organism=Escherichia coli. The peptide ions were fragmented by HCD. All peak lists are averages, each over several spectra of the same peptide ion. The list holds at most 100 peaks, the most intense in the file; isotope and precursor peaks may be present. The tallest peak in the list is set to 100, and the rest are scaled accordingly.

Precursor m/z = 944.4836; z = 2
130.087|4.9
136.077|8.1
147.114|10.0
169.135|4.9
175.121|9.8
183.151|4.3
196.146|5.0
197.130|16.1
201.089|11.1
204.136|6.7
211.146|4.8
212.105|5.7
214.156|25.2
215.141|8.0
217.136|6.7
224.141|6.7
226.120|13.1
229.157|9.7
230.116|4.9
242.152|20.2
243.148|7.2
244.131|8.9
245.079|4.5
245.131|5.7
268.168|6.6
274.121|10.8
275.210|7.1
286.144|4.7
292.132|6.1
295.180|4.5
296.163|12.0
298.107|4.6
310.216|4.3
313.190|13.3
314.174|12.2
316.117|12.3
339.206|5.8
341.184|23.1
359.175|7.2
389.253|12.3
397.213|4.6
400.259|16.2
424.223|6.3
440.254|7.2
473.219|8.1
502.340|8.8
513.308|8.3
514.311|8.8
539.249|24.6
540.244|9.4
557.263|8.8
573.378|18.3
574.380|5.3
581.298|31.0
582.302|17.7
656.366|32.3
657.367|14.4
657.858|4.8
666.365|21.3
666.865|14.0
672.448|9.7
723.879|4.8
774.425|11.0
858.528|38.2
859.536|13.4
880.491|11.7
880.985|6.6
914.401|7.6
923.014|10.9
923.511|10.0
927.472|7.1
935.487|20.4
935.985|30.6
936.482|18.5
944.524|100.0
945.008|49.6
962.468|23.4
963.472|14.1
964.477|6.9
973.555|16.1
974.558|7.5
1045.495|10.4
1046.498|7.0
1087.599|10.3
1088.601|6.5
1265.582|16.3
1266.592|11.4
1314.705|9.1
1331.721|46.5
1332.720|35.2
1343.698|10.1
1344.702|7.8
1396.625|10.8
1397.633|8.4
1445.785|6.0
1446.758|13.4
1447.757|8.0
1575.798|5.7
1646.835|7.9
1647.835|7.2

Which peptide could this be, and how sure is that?
QLAEDPFNN[+0.9840]WVALNKK
Posterior probability: 0.98

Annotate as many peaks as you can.
  1331.72 y11
  858.53 y7
  1332.72 y11 13C
  935.99 precursor-NH3++
  214.16 a2
  539.25 b5-H2O
  666.37 y11++
  935.49 precursor-H2O++
  242.15 b2
  936.48 precursor-NH3++ 13C
  573.38 y5
  973.56 y8
  666.87 y11++ 13C
  859.54 y7 13C
  1446.76 y12
  313.19 b3
  389.25 y3
  316.12 int(AED)
  314.17 int(LAE)
  296.16 b3-NH3
  201.09 int(AE)
  1087.60 y9
  147.11 y1
  672.45 y6
  540.24 b5-H2O 13C
  1314.71 y11-NH3
  557.26 b5
  502.34 y4
  1447.76 y12 13C
  1646.84 y14
  974.56 y8 13C
  359.18 int(PFN)
  243.15 int(NK)
  1647.84 y14 13C
  275.21 y2
  217.14 int(PF-CO)
  224.14 b2-H2O
  1088.60 y9 13C
  424.22 b4-H2O
  1575.80 y13
  245.13 int(PF)
  574.38 y5 13C
  130.09 y1-NH3
  657.86 y11-NH3++
  723.88 y12++
  298.11 int(AED-H2O)
  295.18 b3-H2O
  245.08 int(ED)